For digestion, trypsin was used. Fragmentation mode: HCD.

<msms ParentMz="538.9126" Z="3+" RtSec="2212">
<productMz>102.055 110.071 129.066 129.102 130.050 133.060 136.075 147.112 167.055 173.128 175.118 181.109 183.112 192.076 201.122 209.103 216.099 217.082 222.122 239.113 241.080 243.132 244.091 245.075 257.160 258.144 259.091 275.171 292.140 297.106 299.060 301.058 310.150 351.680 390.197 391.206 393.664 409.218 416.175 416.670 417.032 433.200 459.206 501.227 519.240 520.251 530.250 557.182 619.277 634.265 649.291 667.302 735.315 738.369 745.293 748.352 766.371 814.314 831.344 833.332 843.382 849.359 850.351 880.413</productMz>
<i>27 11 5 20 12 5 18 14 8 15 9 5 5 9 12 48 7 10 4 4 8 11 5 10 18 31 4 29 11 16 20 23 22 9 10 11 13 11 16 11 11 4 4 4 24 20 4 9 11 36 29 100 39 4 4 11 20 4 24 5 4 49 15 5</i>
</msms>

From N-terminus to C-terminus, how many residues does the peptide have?
Peptide length = 14 residues.

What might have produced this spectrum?
AHTVEEVNTDEDQK
Conf.: 0.99
Alternatives: none

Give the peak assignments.
102.055: Imm-E | 110.071: Imm-H | 129.102: y1-H2O | 147.112: y1 | 173.128: TV-CO internal | 181.109: a2 | 183.112: TV-H2O internal | 201.122: TV internal | 209.103: b2 | 216.099: NT internal | 217.082: TD internal | 239.113: HT internal | 241.080: EE-H2O internal | 244.091: DQ internal | 245.075: DE internal | 257.160: y2-H2O | 258.144: y2-NH3 | 259.091: EE internal | 275.171: y2 | 292.140: b3-H2O | 310.150: b3 | 390.197: y3 | 391.206: b4-H2O | 409.218: b4 | 416.175: y7-H2O^2 | 416.670: y7-NH3^2 | 459.206: TVEE internal | 501.227: y4-H2O | 519.240: y4 | 520.251: b5-H2O | 634.265: y5 | 649.291: b6-H2O | 667.302: b6 | 735.315: y6 | 766.371: b7 | 831.344: y7-H2O | 849.359: y7 | 880.413: b8